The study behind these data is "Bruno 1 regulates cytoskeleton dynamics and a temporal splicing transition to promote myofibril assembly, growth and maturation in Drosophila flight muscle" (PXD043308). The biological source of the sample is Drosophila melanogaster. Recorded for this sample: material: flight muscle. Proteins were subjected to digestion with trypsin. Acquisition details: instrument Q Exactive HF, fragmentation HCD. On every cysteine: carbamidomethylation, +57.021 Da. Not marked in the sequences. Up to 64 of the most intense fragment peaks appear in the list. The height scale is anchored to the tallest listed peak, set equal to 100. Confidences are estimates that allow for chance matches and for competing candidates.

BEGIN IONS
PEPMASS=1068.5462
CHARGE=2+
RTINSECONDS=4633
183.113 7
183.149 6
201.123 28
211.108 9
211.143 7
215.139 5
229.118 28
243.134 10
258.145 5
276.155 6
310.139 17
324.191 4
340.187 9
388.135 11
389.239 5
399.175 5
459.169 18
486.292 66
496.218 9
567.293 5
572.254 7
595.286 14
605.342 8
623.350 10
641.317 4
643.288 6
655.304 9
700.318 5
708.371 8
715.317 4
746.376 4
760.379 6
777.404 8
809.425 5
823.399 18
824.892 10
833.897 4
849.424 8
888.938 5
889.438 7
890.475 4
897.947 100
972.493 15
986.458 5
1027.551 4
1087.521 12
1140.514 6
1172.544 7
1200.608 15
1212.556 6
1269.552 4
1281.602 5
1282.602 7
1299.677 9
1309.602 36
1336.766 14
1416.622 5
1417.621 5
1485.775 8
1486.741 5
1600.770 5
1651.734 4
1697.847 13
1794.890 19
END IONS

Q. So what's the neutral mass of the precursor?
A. It is 2135.078 Da, since (m/z − 1.00728) × 2 gives that value.

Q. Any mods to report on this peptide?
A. Modifications to report: none.

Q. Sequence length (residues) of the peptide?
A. It contains 17 residues.

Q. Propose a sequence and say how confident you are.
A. EVIPPDWVLDYWHPLEK - 0.99

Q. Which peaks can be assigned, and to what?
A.
183.149  int. IP-CO
201.123  a2
211.108  b2-H2O
211.143  int. IP
215.139  int. LE-CO
229.118  b2
243.134  int. LE
258.145  y2-H2O
276.155  y2
310.139  int. PPD
324.191  b3-H2O
340.187  int. PLE
389.239  y3
486.292  y4
496.218  int. PPDW
595.286  int. PPDWV
605.342  y5-H2O
623.350  y5
708.371  int. PPDWVL
809.425  y6
849.424  y13 2+
888.938  y14-H2O 2+
889.438  y14-NH3 2+
897.947  y14 2+
972.493  y7
1087.521  y8
1200.608  y9
1299.677  y10
1600.770  y12
1697.847  y13
1794.890  y14